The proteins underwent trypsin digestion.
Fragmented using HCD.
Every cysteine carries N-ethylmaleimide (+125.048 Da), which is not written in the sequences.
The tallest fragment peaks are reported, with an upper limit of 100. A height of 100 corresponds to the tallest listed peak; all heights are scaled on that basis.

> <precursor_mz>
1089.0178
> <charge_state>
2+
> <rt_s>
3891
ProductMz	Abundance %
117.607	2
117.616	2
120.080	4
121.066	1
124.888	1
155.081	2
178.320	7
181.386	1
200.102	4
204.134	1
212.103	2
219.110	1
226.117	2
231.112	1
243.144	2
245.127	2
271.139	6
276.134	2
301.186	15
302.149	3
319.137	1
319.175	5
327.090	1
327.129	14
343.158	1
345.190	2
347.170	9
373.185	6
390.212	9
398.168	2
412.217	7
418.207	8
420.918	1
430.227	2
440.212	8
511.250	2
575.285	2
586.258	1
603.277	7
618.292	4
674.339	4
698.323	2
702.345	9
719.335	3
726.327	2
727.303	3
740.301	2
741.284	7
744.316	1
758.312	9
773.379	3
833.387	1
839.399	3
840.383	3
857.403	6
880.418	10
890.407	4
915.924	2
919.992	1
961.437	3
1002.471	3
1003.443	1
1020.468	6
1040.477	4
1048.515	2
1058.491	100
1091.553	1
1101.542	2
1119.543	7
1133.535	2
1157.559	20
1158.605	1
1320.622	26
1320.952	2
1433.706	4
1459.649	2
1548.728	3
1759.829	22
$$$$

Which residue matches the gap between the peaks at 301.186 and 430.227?
Taking the difference yields 129.041, in agreement with glutamate (E), residue mass 129.043.

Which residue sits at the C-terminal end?
K, lysine.

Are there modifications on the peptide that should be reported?
No modifications to list.

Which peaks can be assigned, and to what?
ion	m/z
y2	204.134
y3	301.186
y4	430.227
y6	618.292
y7	719.335
y8	833.387
y9	890.407
y10	961.437
y11	1058.491
y12	1157.559
y13	1320.622
y14	1433.706
y15	1548.728
y17	1759.829
y17++	880.418
b3	200.102
b4	347.170
b5	418.207
b9	857.403
b10	1020.468
b11	1119.543
y4-H2O	412.217
y11-H2O	1040.477
b8-NH3	727.303
b9-H2O	839.399
b9-NH3	840.383
b10-H2O	1002.471
b10-NH3	1003.443
b11-H2O	1101.542
a4	319.175
a5	390.212
a11	1091.553
internal-PG	155.081
internal-PN	212.103
internal-AF	219.110
internal-PAG	226.117
internal-GAF	276.134
internal-PND	327.129
internal-NDI	343.158
internal-APND	398.168
internal-PNDI	440.212
internal-PNDIY	603.277
internal-PNDIYV	702.345
F immonium	120.080

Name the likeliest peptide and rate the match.
#1 AGAFAPNDIYVPAGNTGMEPGK	confident, 99%

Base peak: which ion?
The ion y11 accounts for m/z 1058.491: the last 11 residues (PAGNTGMEPGK), charge 1+.

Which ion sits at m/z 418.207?
The ion b5 accounts for m/z 418.207: the first 5 residues (AGAFA), charge 1+.